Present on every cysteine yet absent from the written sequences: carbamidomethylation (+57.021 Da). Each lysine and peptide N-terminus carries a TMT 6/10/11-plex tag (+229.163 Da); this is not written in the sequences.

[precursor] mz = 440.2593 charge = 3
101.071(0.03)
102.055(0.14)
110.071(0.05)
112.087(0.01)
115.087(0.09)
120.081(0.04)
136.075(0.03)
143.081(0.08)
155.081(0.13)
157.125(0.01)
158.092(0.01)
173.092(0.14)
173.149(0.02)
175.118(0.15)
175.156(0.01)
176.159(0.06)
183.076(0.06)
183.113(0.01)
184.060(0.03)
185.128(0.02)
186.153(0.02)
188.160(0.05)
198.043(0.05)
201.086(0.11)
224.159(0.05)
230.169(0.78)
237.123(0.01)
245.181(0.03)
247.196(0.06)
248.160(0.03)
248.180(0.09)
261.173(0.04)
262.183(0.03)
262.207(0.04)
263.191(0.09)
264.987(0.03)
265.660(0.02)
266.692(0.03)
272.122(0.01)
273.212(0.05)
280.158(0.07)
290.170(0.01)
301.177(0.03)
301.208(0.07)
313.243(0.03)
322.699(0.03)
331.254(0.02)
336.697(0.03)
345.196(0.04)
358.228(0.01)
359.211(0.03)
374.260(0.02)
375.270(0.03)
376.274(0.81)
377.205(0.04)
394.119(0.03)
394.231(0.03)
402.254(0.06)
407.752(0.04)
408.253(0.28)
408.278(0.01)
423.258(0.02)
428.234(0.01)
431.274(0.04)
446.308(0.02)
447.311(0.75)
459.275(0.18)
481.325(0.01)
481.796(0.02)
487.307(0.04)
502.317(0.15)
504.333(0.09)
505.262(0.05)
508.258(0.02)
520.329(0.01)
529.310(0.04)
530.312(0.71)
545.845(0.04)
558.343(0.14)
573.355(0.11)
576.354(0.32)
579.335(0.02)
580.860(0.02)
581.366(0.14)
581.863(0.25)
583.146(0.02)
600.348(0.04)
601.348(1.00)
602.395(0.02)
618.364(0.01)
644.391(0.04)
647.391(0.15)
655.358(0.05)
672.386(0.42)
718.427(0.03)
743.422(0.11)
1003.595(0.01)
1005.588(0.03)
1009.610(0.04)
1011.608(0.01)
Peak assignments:
376.27: y1
447.31: y2
224.16: y2(2+)
576.35: y3
647.39: y4
718.43: y5
301.21: b1
402.25: b2
459.28: b3
530.31: b4
601.35: b5
672.39: b6
743.42: b7
558.34: y3-H2O
273.21: a1
374.26: a2
502.32: a4
573.36: a5
644.39: a6
115.09: internal AA-CO
143.08: internal AA
173.09: internal AE-CO
183.08: internal AE-H2O
201.09: internal AE
272.12: internal AAE
102.06: E immonium
230.17: tag ion
Likeliest peptide: ATGAAAAEAK
Conf.: 0.99
Could also be: nothing close
Molecular formula: C51[13C]8H101N13[15N]2O18 | Calculated mass: 1317.7658 Da | Explained intensity: 68% | Bond coverage: 9 of 9 | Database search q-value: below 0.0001 | From protein: ATP-binding cassette sub-family F member 1 (Abcf1, Q6P542)

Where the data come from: Source species: Mus musculus. Sample details: material: CD4+ T cell blasts; extract: streptavidin affinity purification; mixed: p110δ-AviTag vs control pull-down, unstimulated vs TCR-stimulated. enzyme=trypsin. The instrument in this experiment was Q Exactive Plus; ions were fragmented by HCD.